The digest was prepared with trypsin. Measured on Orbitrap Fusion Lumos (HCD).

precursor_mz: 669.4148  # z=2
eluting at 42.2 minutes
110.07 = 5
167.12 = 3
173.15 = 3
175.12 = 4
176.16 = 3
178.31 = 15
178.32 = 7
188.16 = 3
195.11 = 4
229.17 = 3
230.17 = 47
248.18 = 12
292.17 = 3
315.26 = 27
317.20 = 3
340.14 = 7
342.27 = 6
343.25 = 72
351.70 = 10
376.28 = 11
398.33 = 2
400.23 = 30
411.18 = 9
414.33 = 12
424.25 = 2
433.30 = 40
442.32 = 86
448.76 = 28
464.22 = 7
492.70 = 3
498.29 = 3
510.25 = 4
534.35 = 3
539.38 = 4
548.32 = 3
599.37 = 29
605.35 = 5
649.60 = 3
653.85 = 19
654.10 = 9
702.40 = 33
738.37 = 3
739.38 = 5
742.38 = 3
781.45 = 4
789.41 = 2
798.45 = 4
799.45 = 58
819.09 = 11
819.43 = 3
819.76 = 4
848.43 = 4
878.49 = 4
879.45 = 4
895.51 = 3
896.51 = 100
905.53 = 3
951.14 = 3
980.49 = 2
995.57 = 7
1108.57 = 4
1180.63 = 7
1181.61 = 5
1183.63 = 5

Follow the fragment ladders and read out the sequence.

The precursor is at m/z 669.4148, its charge is 2+, and its neutral mass is 1336.815 Da.

Take water plus a proton (19.018) as the start and read the y series from the C-terminus:
y1 376.28: +357.26 = K(+229.16)
y2 433.30: +57.02 = G
y3 548.32: +115.02 = D
y4 605.35: +57.03 = G
y5 702.40: +97.05 = P
y6 799.45: +97.05 = P
y7 896.51: +97.06 = P
y8 995.57: +99.06 = V
Step from the final y ion to the whole peptide (MH+): 342.25 = L/I with the terminal +229.16

In the b series, reading runs from the N-terminus and begins at a proton (1.007):
b1 343.25: +342.24 = L/I with the terminal +229.16
b2 442.32: +99.07 = V
b3 539.38: +97.06 = P
b 905.53: +366.15 = an unread stretch
Remainder from the last b ion to MH+ minus water: 414.28 = perhaps G + K(+229.16) (order unknown)

The peptide (+229.16)-IVPPPGDGK(+229.16) is the match, with a theoretical mass of 1336.812 Da. These steps cannot tell L from I.

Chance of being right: 99%
Labelled peaks: 167.12 int PP-CO | 195.11 int PP | 230.17 cleaved tag | 315.26 a1 | 343.25 b1 | 351.70 y5++ | 376.28 y1 | 400.23 y6++ | 414.33 a2 | 433.30 y2 | 442.32 b2 | 448.76 y7++ | 464.22 int PPPGD | 498.29 y8++ | 539.38 b3 | 548.32 y3 | 605.35 y4 | 702.40 y5 | 781.45 y6-H2O | 799.45 y6 | 878.49 y7-H2O | 896.51 y7 | 905.53 b7 | 995.57 y8